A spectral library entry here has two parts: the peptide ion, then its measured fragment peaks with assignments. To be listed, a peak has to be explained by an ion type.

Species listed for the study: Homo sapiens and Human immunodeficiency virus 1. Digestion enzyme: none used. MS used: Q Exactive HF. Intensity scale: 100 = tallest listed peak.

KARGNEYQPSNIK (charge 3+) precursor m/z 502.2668
1) {129.102, 29} [y1-18]
2) {130.086, 6} [y1-17]
3) {136.075, 30} [Imm-Y]
4) {147.113, 8} [y1]
5) {200.139, 3} [b2]
6) {260.196, 4} [y2]
7) {281.124, 2} [int PSN-18]
8) {292.128, 3} [int YQ]
9) {299.134, 12} [int PSN]
10) {374.239, 3} [y3]
11) {401.203, 3} [b7-18(2+)]
12) {412.218, 10} [int PSNI]
13) {461.271, 8} [y4]
14) {465.233, 2} [b8-18(2+)]
15) {510.277, 5} [b5-17]
16) {527.304, 3} [b5]
17) {540.312, 4} [y5-18]
18) {558.323, 100} [y5]
19) {628.350, 4} [a6]
20) {639.319, 26} [b6-17]
21) {656.346, 20} [b6]
22) {668.371, 11} [y6-18]
23) {669.354, 21} [y6-17]
24) {686.381, 4} [y6]
25) {791.414, 37} [a7]
26) {802.382, 18} [b7-17]
27) {819.408, 39} [b7]
28) {849.444, 3} [y7]
29) {919.472, 5} [a8]
30) {930.438, 24} [b8-17]
31) {947.467, 28} [b8]
32) {1228.567, 5} [b11-17]
33) {1245.593, 4} [b11]
34) {1359.665, 7} [y12-17]
35) {1376.688, 13} [y12]
36) {1504.783, 25} [precursor]
P(correct): 99%

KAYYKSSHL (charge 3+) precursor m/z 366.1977
1) {84.081, 100} [Imm-K-17]
2) {86.096, 72} [Imm-L/I]
3) {110.071, 48} [Imm-H]
4) {132.101, 12} [y1]
5) {136.075, 43} [Imm-Y]
6) {183.112, 13} [b2-17]
7) {200.139, 5} [b2]
8) {251.149, 9} [y2-18]
9) {269.160, 10} [y2]
10) {346.175, 11} [b3-17]
11) {425.213, 30} [y4-18]
12) {443.224, 16} [y4]
13) {449.226, 12} [y7(2+)]
14) {571.319, 5} [y5]
15) {734.379, 15} [y6]
16) {968.480, 15} [y8]
P(correct): 99%

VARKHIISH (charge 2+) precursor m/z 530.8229
1) {84.081, 63} [Imm-K-17]
2) {86.097, 4} [Imm-L/I]
3) {101.107, 1} [Imm-K]
4) {110.072, 16} [Imm-H]
5) {143.118, 1} [a2]
6) {156.077, 44} [y1]
7) {171.113, 2} [b2]
8) {225.098, 13} [y2-18]
9) {243.109, 35} [y2]
10) {327.214, 2} [b3]
11) {356.192, 8} [y3]
12) {409.771, 2} [b7(2+)]
13) {444.283, 1} [b8-18(2+)]
14) {455.309, 5} [b4]
15) {469.278, 2} [y4]
16) {592.368, 4} [b5]
17) {606.335, 2} [y5]
18) {677.456, 7} [a6]
19) {705.451, 12} [b6]
20) {734.430, 1} [y6]
21) {790.540, 12} [a7]
22) {818.535, 27} [b7]
23) {877.569, 2} [a8]
24) {887.556, 13} [b8-18]
25) {905.566, 12} [b8]
26) {1060.636, 100} [precursor]
P(correct): 99%

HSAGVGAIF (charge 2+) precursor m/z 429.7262
1) {60.045, 2} [Imm-S]
2) {72.081, 12} [Imm-V]
3) {86.096, 100} [Imm-L/I]
4) {110.071, 4} [Imm-H]
5) {120.080, 49} [Imm-F]
6) {166.086, 63} [y1]
7) {279.170, 6} [y2]
8) {290.645, 2} [b7(2+)]
9) {452.224, 3} [b5]
10) {509.246, 16} [b6]
11) {552.288, 4} [a7]
12) {562.272, 6} [b7-18]
13) {580.283, 28} [b7]
14) {693.365, 3} [b8]
P(correct): 90%